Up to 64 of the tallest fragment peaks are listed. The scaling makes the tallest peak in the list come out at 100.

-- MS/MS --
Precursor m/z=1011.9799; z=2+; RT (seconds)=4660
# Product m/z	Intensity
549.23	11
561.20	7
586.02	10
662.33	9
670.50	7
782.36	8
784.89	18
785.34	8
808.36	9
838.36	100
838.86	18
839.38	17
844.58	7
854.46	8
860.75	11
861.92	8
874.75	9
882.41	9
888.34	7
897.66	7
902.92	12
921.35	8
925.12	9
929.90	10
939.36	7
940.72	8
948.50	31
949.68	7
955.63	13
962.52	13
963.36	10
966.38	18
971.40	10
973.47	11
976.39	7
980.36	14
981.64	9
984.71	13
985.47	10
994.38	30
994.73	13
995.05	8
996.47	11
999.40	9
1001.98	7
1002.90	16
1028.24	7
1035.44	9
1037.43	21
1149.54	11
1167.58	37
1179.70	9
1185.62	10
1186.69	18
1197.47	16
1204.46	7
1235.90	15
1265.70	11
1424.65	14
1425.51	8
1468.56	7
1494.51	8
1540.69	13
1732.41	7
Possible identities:
  VLATVDGGLC(cam)AQPAC(cam)YAEK (fairly confident, 90%)
Mods: carbamidomethylation on C10 and carbamidomethylation on C15 | Chemical formula: C86H139N23O29S2 | Mass error: -4.8 ppm | Explained intensity: 36% | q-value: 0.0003 | Protein: Beta-galactosidase (AB1Y20_008075, A0AB34ISN6) | Residues: 240-258 | Measured neutral mass: 2021.945 Da
Assignments: 808.36 (b9-H2O), 838.36 (y7), 948.50 (y8-H2O), 949.68 (y8-H2O iso1), 962.52 (y18 2+), 966.38 (y8), 1002.90 (precursor-H2O 2+), 1037.43 (y9), 1167.58 (b12-H2O), 1185.62 (b12), 1197.47 (y10), 1424.65 (y13), 1425.51 (y13 iso1)

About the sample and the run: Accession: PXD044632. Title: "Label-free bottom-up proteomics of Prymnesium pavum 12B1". The sample material stems from Prymnesium parvum. Experimental condition: strain: 12B1; material: lyophilized cell pellet; extract: tryptic peptides (urea/SDS lysate). Proteolysis: trypsin. Instrument and fragmentation method: Orbitrap Fusion, CID. Fragments were measured at unit resolution, so match them within 0.5 m/z.